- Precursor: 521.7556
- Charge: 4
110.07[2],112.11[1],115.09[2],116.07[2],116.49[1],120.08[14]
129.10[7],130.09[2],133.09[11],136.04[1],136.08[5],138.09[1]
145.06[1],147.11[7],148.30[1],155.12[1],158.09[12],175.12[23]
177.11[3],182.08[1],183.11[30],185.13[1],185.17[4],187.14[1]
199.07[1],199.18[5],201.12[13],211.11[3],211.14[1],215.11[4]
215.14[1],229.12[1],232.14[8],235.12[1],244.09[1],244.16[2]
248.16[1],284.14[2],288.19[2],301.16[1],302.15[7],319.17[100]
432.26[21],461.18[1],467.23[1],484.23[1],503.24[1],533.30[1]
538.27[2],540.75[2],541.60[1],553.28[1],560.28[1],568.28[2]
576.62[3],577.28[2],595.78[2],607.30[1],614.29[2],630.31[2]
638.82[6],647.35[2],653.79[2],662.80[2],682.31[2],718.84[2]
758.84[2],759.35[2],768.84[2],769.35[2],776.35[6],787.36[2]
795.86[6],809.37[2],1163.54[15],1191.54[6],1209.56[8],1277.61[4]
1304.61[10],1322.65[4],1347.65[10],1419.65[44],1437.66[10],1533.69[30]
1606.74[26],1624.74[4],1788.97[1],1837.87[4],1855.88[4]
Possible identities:
#1 EVENLLVTC[Carbamidomethyl]ILDNTISGR plus a calcium ion in place of two protons (+37.947 Da), site not determined (prob. 90%)
Observed mass: 2082.993 Da
Fragment matches:
- 145.06: int. SG
- 158.09: y1-17
- 175.12: y1
- 201.12: a2
- 211.11: b2-18
- 215.11: y2-17
- 229.12: b2
- 232.14: y2
- 301.16: y3-18
- 302.15: y3-17
- 319.17: y3
- 432.26: y4
- 533.30: y5
- 647.35: y6
- 1191.54: b10-18
- 1209.56: b10
- 1304.61: b11-18
- 1419.65: b12-18
- 1437.66: b12
- 1533.69: b13-18
- 1837.87: y16-18
- 1855.88: y16

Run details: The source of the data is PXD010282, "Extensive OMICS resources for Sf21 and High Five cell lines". Species in the dataset: Spodoptera frugiperda and Trichoplusia ni. The digesting enzyme was trypsin. The software merged each recognised isotope cluster into one peak at charge 1.